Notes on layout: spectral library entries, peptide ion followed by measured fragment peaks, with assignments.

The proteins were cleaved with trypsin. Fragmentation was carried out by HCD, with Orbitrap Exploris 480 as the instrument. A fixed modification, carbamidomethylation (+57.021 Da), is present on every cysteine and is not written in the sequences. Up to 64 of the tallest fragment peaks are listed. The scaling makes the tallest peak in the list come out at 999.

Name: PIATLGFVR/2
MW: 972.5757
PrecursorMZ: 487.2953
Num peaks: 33
102.055 13
120.080 23 Imm-F
129.102 23
143.118 18
173.092 13 AT internal
175.119 65 y1
183.149 738 a2
185.128 12 IA internal
211.143 229 b2
257.161 15 y2-NH3
260.087 35
260.196 11
282.180 80 b3
328.168 17
345.176 23
346.179 44
365.217 25 b4-H2O
373.171 17
374.173 46
383.228 29 b4
421.256 12 y3
459.264 19
469.249 17
470.235 19
478.278 143 y4
591.360 98 y5
692.407 228 y6
719.420 12
745.434 50 y7-H2O
763.313 22
763.444 999 y7
858.514 14 y8-H2O
876.528 254 y8
ID confidence: confident, 99%

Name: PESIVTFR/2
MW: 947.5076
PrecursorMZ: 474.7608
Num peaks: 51
102.055 19 Imm-E
115.086 135
120.080 73 Imm-F
129.102 34
136.076 12
143.081 87
147.113 31
158.092 20 y1-NH3
173.128 23 SI-CO internal
175.119 93 y1
199.107 540 a2
199.181 11
201.123 29 SI internal
219.149 17
227.102 353 b2
235.107 15
249.124 14 TF internal
258.109 26
260.196 10
296.124 51 b3-H2O
305.161 34 y2-NH3
312.155 16
314.134 142 b3
317.218 33
322.187 29 y2
381.213 21
383.228 12
399.223 39 a4
401.236 12 SIVT internal
406.208 43 y3-NH3
409.207 34 b4-H2O
423.234 119 y3
427.218 34 b4
432.244 29
465.755 79 precursor-H2O++
505.275 15 y4-NH3
522.303 259 y4
545.328 41
548.234 12
635.386 133 y5
678.394 14
692.397 61
704.406 30 y6-H2O
705.400 14
722.418 999 y6
807.423 170
833.448 90 y7-H2O
839.430 12
851.460 641 y7
861.450 14
878.458 39
ID confidence: confident, 99%

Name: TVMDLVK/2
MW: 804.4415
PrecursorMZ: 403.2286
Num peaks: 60
101.071 79
102.055 11
104.053 141 Imm-M
120.081 55
128.107 37
129.102 238 y1-H2O
130.086 49 y1-NH3
143.118 177
147.112 132 y1
155.118 33
158.100 38
159.091 20
171.112 25
173.128 999 a2
175.119 29
183.112 19 b2-H2O
185.164 16
199.180 65
201.123 174 b2
203.121 140 VM-CO internal
211.143 10
227.174 12
228.170 12 y2-H2O
229.118 19 DL internal
231.115 28 VM internal
242.185 12
246.181 80 y2
247.074 75 MD internal
258.143 22
272.105 20
272.175 17
276.156 31
286.154 13
300.170 12
328.186 11 DLV internal
332.162 14 b3
346.141 22 VMD internal
359.264 66 y3
360.158 219 MDL internal
377.203 24
389.239 25
407.754 26
431.232 36
459.226 49 VMDL internal
474.292 75 y4
476.272 13
515.255 16
520.836 17
543.359 10
558.297 11
564.313 11
575.317 82
579.254 19
587.324 12 y5-H2O
605.331 562 y5
674.385 41
686.407 122
693.365 11
704.400 82 y6
814.505 46
ID confidence: confident, 99%